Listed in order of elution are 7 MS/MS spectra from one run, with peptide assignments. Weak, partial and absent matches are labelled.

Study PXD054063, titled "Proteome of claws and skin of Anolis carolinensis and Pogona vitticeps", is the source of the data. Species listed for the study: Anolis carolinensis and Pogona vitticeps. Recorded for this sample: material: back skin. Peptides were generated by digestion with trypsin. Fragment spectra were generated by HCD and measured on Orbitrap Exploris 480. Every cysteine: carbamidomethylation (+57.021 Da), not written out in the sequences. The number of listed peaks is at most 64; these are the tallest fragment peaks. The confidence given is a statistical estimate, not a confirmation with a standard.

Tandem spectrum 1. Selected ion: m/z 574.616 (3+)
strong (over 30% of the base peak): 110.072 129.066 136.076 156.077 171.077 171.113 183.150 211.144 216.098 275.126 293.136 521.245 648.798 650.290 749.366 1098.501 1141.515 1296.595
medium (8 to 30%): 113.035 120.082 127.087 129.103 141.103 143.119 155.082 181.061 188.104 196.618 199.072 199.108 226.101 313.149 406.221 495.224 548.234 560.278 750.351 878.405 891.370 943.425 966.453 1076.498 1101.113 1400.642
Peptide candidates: {"TNPLPTGYEVEDIHH": "90%"}
Chemical formula: C76H112N20O26
Stretches of unproven order: T1-N2, P5-T6, G7-Y8
Matched peaks: 110.072 -> imm(H), 136.076 -> imm(Y), 156.077 -> y1, 171.113 -> int PT-CO, 183.150 -> int PL-CO, 188.104 -> a2, 199.072 -> b2-NH3, 199.108 -> int PT, 211.144 -> int PL, 216.098 -> b2, 275.126 -> y2-H2O, 293.136 -> y2, 313.149 -> b3, 406.221 -> y3, 495.224 -> int EDIH, 521.245 -> y4, 548.234 -> int PTGYE, 648.798 -> y11^2, 650.290 -> y5, 749.366 -> y6, 878.405 -> y7, 1098.501 -> y9, 1296.595 -> y11

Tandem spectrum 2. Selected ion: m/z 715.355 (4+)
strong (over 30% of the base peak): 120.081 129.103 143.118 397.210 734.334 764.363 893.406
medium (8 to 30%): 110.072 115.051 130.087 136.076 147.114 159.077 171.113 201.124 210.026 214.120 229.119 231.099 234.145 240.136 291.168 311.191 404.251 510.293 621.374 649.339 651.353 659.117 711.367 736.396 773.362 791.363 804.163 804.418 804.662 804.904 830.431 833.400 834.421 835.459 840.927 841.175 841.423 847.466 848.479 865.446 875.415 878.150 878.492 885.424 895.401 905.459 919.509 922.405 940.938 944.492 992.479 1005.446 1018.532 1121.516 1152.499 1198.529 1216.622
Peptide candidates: {"AVEEKIEWLESHQDADIEDFKAQK": "90%"}
Chemical formula: C126H192N32O44
Stretches of unproven order: A1-V2, E3-D16, F20-Q23
Matched peaks: 110.072 -> imm(H), 120.081 -> imm(F), 129.103 -> y1-H2O, 130.087 -> y1-NH3, 143.118 -> a2, 147.114 -> y1, 171.113 -> b2, 311.191 -> y5^2, 621.374 -> y5, 736.396 -> y6, 764.363 -> y13-NH3^2, 865.446 -> y7, 940.938 -> b16^2

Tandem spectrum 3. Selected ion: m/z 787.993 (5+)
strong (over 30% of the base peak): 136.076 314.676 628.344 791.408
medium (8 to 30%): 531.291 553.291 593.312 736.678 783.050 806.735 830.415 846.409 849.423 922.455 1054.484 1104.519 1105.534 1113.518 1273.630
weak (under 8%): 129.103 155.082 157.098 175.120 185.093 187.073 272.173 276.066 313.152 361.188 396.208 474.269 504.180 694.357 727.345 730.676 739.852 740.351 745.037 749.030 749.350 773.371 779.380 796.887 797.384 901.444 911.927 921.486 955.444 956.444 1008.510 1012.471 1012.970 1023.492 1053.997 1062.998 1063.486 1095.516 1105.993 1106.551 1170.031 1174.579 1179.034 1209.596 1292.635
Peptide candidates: {"LRVTGLTEDHEYEFRVSAENAAGVGEPSQVTPYWK": "90%"}
Chemical formula: C175H263N47O57
Stretches of unproven order: L1-E19, V24-G25, Q29-V30, P32-K35
Matched peaks: 129.103 -> y1-H2O, 136.076 -> imm(Y), 313.152 -> int PSQ, 553.291 -> y9^2, 593.312 -> y4, 694.357 -> y5, 745.037 -> b19^3, 783.050 -> b20^3, 806.735 -> b21^3, 830.415 -> b22^3, 849.423 -> b23^3, 901.444 -> b25^3, 921.486 -> y7, 1008.510 -> y8, 1209.596 -> b21^2, 1273.630 -> b23^2

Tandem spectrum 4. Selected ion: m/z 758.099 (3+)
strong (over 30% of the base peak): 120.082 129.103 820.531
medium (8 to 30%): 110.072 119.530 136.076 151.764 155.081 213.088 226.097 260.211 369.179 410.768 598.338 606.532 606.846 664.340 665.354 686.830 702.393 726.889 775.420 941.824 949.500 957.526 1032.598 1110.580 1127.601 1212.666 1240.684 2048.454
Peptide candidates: {"(-17.03)-QRPDALKFTSIPDPPPVVLAK": "60%"}
Matched peaks: 120.082 -> imm(F), 129.103 -> y1-H2O, 213.088 -> int PD, 410.768 -> y8^2, 664.340 -> b6, 726.889 -> b13^2, 775.420 -> b7-NH3, 820.531 -> y8, 1032.598 -> y10, 1110.580 -> b10-NH3, 1127.601 -> b10, 1240.684 -> b11

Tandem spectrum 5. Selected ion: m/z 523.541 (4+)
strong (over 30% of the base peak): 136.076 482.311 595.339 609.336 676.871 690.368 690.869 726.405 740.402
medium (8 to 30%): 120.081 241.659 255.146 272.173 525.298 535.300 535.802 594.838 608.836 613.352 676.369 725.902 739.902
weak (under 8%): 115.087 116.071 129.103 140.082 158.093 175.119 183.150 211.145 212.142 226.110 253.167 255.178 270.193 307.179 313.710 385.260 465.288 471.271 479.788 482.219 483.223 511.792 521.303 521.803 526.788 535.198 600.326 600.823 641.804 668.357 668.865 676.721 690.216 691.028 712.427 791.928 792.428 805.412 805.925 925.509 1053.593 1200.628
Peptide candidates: {"IRLSRWEQFYVMPLPR": "99%"}
Chemical formula: C98H151N27O22S
Stretches of unproven order: I1-R2, L3-R5, W6-E7
Matched peaks: 120.081 -> imm(F), 136.076 -> imm(Y), 158.093 -> y1-NH3, 175.119 -> y1, 183.150 -> int PL-CO, 211.145 -> int PL, 241.659 -> y4^2, 253.167 -> b2-NH3, 255.146 -> y2-NH3, 270.193 -> b2, 272.173 -> y2, 307.179 -> y5^2, 313.710 -> b5^2, 385.260 -> y3, 465.288 -> y4-NH3, 471.271 -> b7^2, 482.311 -> y4, 526.788 -> b8-NH3^2, 535.300 -> b8^2, 535.802 -> b8^2+i, 600.326 -> b9-NH3^2, 600.823 -> b9-NH3^2+i, 608.836 -> b9^2, 613.352 -> y5, 690.368 -> b10^2, 712.427 -> y6, 739.902 -> b11^2

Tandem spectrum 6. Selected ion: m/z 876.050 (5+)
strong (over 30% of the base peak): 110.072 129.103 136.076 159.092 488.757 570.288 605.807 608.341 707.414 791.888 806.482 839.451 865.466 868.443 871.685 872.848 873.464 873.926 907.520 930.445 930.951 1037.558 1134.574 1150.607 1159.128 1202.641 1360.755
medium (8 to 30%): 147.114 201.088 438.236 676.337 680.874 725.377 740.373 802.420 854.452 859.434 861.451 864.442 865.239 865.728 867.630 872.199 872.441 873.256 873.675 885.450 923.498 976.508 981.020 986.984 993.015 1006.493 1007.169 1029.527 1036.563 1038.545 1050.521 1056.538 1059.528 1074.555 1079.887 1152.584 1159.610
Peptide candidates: {"AEAHFALVHYAGTVDYNISGWLDKNKDPLNETVVGLYQK": "99%"}
Chemical formula: C200H299N51O60
Stretches of unproven order: A1-E2, A3-L7, G12-D15, Y16-N17, G20-W21, K24-D27, P28-L29, G35-L36, Y37-Q38
Matched peaks: 110.072 -> imm(H), 129.103 -> y1-H2O, 136.076 -> imm(Y), 147.114 -> y1, 159.092 -> imm(W), 201.088 -> b2, 438.236 -> y3, 488.757 -> b9^2, 570.288 -> b10^2, 605.807 -> b11^2, 608.341 -> y5, 680.874 -> y12^2, 707.414 -> y6, 725.377 -> b14-H2O^2, 740.373 -> b7, 791.888 -> b15^2, 806.482 -> y7, 839.451 -> b8, 872.441 -> precursor-H2O^5, 907.520 -> y8, 923.498 -> y16^2, 930.445 -> b17^2, 930.951 -> b17^2+i, 976.508 -> b9, 981.020 -> y17^2, 986.984 -> b18^2, 1036.563 -> y9, 1037.558 -> y18^2, 1079.887 -> y29^3, 1150.607 -> y10, 1159.128 -> y20^2, 1202.641 -> y21^2, 1360.755 -> y12

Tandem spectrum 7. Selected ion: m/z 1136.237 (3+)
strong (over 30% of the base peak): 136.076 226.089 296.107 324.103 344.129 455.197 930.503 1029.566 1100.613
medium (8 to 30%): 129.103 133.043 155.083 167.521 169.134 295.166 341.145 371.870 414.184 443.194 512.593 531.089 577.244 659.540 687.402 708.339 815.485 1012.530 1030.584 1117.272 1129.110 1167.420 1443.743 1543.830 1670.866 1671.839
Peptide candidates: {"TSRLPFIDVAPMDVGAPDQEFGLEIGPVCYL": "90%"}
Chemical formula: C154H236N36O47S2
Stretches of unproven order: T1-I7, P11-D13, V14-A16, P17-I25, G26-V28, Y30-L31
Matched peaks: 133.043 -> imm(C(cam)), 136.076 -> imm(Y), 155.083 -> int GP, 295.166 -> y2, 296.107 -> int CY-CO, 324.103 -> int CY, 341.145 -> int PDQ, 344.129 -> int PMD, 414.184 -> int GPVC, 443.194 -> int PMDV, 455.197 -> y3, 708.339 -> y6, 815.485 -> b7, 930.503 -> b8, 1029.566 -> b9, 1100.613 -> b10, 1443.743 -> b13, 1670.866 -> b16